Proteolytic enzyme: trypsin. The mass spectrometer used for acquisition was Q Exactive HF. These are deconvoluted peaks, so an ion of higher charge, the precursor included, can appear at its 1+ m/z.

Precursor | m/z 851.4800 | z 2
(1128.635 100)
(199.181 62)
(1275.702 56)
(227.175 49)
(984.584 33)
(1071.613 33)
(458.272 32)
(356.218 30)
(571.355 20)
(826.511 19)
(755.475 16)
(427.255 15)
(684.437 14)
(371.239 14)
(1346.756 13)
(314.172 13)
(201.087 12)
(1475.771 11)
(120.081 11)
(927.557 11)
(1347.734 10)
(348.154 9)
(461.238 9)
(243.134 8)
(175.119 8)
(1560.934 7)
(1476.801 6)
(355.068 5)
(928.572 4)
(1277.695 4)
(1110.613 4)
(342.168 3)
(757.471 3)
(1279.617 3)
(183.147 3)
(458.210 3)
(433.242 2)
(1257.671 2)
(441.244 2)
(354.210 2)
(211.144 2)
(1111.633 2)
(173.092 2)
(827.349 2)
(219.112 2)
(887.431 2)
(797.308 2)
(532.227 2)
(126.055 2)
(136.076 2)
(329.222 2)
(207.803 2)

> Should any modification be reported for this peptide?
No.

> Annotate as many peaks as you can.
y12+ (1128.635), a2+ (199.181), y13+ (1275.702), b2+ (227.175), y10+ (984.584), y11+ (1071.613), y4+ (458.272), b3+ (356.218), y5+ (571.355), y8+ (826.511), y7+ (755.475), b4+ (427.255), y6+ (684.437), y3+ (371.239), int. IEA (314.172), int. EA (201.087), y15+ (1475.771), F immonium (120.081), y9+ (927.557), int. EAF (348.154), int. IEAF (461.238), int. IE (243.134), y1+ (175.119), y4-NH3+ (441.244), y3-NH3+ (354.210), int. TA (173.092), int. AF (219.112)

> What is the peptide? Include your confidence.
LIEAFGSGTAAIISPVR
Confidence: firm

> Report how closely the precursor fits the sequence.
The error is -0.4 ppm relative to the theoretical m/z of 851.4803.

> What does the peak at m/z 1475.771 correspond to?
Peak m/z 1475.771 -> y15+: the last 15 residues (EAFGSGTAAIISPVR), charge 1+.